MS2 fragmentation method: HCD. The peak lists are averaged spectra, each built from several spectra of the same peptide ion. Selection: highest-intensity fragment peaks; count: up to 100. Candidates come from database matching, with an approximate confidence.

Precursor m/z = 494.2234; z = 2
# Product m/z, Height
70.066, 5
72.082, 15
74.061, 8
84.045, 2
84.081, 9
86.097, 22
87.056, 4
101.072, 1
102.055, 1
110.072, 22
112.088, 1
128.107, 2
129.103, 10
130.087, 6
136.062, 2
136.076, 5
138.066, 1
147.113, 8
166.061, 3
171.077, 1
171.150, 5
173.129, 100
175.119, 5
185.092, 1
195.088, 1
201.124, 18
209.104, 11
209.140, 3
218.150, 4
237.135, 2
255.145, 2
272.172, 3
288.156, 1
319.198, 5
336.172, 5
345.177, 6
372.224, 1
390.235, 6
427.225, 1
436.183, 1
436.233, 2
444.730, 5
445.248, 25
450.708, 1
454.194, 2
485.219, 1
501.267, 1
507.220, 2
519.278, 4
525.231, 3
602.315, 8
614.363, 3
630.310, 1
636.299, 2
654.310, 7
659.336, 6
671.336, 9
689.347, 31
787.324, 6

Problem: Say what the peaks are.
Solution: 147.113: y1 +K | 218.150: y2 +A | 319.198: y3 +T | 390.235: y4 +A | 519.278: y5 +E | 787.324: y7 +ST[Phospho] | 450.708: y8 2+ +L | 201.124: b2 +SL | 288.156: b3 +S | 129.103: y1-H2O | 130.087: y1-NH3 | 372.224: y4-H2O | 501.267: y5-H2O | 602.315: y6-H3PO4 | 689.347: y7-H3PO4 | 345.177: y7-H3PO4 2+ | 173.129: a2 | 485.219: precursor-H2O 2+ | 74.061: Imm-T | 84.045: Imm-E-H2O | 84.081: Imm-K-NH3 | 86.097: Imm-L/I | 102.055: Imm-E

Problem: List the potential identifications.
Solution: SLST[Phospho]EATAK, good; alternatively SLS[Phospho]TEATAK, speculative

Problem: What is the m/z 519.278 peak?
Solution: m/z 519.278, ion y5, the last 5 residues (EATAK), charge 1+.

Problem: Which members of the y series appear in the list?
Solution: y1, y2, y3, y4, y5, y7 and y8.

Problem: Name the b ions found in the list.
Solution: b2 and b3.